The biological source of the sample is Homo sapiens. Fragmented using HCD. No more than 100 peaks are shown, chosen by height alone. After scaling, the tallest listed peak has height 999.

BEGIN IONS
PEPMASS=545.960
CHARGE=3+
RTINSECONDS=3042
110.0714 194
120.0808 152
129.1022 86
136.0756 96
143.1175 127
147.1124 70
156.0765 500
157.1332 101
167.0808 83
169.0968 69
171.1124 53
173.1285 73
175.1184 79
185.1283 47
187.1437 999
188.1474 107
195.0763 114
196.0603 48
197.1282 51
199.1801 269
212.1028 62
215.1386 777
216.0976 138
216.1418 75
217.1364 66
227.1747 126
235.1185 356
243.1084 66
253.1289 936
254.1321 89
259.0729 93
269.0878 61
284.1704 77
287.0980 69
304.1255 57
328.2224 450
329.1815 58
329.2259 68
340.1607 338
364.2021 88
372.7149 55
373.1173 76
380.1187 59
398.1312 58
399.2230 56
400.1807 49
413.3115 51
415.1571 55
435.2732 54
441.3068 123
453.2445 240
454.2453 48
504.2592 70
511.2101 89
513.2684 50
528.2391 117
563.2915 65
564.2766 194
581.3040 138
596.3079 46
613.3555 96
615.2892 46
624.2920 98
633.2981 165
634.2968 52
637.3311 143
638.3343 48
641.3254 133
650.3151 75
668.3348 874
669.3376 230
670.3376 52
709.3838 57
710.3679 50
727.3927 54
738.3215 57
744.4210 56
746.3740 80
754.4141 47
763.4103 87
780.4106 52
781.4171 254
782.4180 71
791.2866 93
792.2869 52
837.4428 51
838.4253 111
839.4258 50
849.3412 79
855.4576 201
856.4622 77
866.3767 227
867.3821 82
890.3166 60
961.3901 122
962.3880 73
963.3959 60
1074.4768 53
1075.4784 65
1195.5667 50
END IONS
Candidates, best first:
1) TLLLGDNQLSQLSPH (0.99)
Modified residues: none; Elemental formula: C71H118N20O24; Explained intensity: 69%; Backbone bonds with an ion: 12 of 14; Source protein: Volume-regulated anion channel subunit LRRC8E (LRRC8E, Q6NSJ5); Location: 726-740; Observed mass: 1634.858 Da
Ion assignments: y1 = 156.08, y2 = 253.13, y3 = 340.16, y4 = 453.24, y5 = 581.30, y6 = 668.33, y7 = 781.42, y11 = 1195.57, b2 = 215.14, b3 = 328.22, b4 = 441.31, b6 = 613.36, b7 = 727.39, b8 = 855.46, y2-H2O = 235.12, y5-H2O = 563.29, y5-NH3 = 564.28, y7-H2O = 763.41, b2-H2O = 197.13, b7-H2O = 709.38, b7-NH3 = 710.37, b8-H2O = 837.44, b8-NH3 = 838.43, a2 = 187.14, a4 = 413.31, int(LG-CO) = 143.12, int(LG) = 171.11, int(LL-CO) = 199.18, int(SQ) = 216.10, int(LL) = 227.17, int(NQ) = 243.11, int(GDN) = 287.10, int(QLS) = 329.18, int(LLGD) = 399.22, int(LGDN) = 400.18, int(GDNQ) = 415.16, imm. H = 110.07, a2 isotope = 188.15, b2 isotope = 216.14, y2 isotope = 254.13, b3 isotope = 329.23, y4 isotope = 454.25, y6 isotope = 669.34, y6 2nd isotope = 670.34, y7 isotope = 782.42, b8-NH3 isotope = 839.43, b8 isotope = 856.46